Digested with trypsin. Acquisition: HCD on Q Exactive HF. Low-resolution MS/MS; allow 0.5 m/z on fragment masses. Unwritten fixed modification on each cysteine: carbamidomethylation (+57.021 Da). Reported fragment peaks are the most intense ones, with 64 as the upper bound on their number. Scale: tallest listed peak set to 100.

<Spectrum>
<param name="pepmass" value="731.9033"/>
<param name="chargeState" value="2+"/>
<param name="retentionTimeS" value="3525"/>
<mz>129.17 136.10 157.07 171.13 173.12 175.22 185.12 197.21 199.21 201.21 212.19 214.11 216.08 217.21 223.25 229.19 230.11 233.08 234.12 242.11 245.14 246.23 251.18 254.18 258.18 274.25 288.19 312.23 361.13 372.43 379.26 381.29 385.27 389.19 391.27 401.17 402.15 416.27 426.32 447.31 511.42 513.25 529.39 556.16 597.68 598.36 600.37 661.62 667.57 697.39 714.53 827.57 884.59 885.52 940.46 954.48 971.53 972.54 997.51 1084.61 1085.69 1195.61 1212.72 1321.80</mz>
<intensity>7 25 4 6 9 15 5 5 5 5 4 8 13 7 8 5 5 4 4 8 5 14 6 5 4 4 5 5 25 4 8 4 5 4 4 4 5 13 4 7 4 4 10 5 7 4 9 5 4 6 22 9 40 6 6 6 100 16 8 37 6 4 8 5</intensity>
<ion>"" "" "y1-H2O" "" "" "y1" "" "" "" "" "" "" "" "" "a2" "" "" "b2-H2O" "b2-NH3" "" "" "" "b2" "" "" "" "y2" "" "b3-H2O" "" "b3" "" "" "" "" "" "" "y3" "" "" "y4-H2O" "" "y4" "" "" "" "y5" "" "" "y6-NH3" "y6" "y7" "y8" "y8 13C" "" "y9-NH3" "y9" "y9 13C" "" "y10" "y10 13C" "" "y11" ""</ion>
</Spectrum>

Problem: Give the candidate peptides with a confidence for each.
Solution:
- YSQISGLNALQLR 0.99

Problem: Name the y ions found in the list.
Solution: y1, y2, y3, y4, y5, y6, y7, y8, y9, y10 and y11.